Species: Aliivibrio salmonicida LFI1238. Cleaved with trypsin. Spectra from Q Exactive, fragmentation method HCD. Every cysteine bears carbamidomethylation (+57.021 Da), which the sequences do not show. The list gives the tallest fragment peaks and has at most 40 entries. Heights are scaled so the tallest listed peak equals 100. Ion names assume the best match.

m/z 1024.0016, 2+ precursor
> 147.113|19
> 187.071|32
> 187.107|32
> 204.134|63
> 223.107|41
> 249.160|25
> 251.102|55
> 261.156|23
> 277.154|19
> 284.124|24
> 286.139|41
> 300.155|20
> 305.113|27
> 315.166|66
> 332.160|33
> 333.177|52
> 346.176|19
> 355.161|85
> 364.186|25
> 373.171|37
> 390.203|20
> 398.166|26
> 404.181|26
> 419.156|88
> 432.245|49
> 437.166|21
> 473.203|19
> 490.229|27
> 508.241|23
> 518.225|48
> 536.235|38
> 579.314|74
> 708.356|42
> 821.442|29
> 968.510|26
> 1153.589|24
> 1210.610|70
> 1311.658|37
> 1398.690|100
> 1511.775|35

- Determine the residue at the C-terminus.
  That is lysine (K).

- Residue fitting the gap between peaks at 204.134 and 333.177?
  A residue mass of 129.043, that of glutamate (E), matches the observed gap of 129.043.

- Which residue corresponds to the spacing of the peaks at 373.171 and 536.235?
  Subtraction gives 163.064, which matches the residue mass of tyrosine (Y) (163.063).

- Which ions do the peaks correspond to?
  y(1) +K = 147.113, y(2) +G = 204.134, y(3) +E = 333.177, y(4) +V = 432.245, y(5) +F = 579.314, y(6) +E = 708.356, y(7) +L = 821.442, y(8) +F = 968.510, y(11) +GGA = 1153.589, y(12) +G = 1210.610, y(13) +T = 1311.658, y(14) +S = 1398.690, y(15) +I = 1511.775, b(2) +AD = 187.071, b(3) +V = 286.139, b(4) +S = 373.171, b(5) +Y = 536.235, y(2)-17 = 187.107, y(3)-18 = 315.166, b(4)-18 = 355.161, b(5)-18 = 518.225, a(5) = 508.241, internal SY-28 = 223.107, internal YI-28 = 249.160, internal SY = 251.102, internal YI = 277.154, internal SYI-18 = 346.176, internal SYI = 364.186, internal FLE = 390.203

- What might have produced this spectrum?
  #1 ADVSYISTGGGAFLEFVEGK [99%]

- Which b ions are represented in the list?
  b2, b3, b4 and b5.

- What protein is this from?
  Phosphoglycerate kinase (pgk, B6EMW2), residues 354 to 373.